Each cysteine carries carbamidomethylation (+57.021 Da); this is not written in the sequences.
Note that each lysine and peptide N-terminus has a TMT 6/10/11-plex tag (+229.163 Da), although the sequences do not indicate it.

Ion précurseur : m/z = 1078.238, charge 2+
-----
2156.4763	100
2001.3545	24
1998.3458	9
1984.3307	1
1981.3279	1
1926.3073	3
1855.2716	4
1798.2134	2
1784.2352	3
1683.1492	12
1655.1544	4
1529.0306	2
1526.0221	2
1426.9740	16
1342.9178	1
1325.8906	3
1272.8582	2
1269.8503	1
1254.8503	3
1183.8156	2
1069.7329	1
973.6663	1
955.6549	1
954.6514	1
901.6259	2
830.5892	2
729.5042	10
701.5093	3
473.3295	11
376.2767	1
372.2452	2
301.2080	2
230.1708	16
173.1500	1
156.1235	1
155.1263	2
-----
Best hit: AAKPKAAKPK
Chance of being right: 99%
Modifications: only the fixed ones
Elemental formula: C86[13C]20H184N19[15N]5O21
Calculated mass: 2154.4591 Da
Intensity explained: 39%
Backbone bonds with an ion: 8 of 9
Species: Homo sapiens
Neutral mass: 2154.461 Da
Peak identities: 230.1708 whole tag; 301.2080 b1; 372.2452 b2; 376.2767 y1; 473.3295 y2; 701.5093 a3; 729.5042 b3; 830.5892 y3; 901.6259 y4; 954.6514 int. PKAAK; 955.6549 int. PKAAK iso1; 1069.7329 p-NH3++; 1183.8156 b5; 1254.8503 b6; 1325.8906 b7; 1426.9740 y7; 1655.1544 a8; 1683.1492 b8; 1784.2352 y8; 1855.2716 y9

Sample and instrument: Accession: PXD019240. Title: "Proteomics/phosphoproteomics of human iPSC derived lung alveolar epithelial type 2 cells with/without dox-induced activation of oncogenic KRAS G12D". Sample species: Homo sapiens. The proteins were cleaved with trypsin. Spectra were acquired on Q Exactive HF-X. Multiply charged fragments may be listed at their singly charged m/z, since the data were charge-deconvoluted.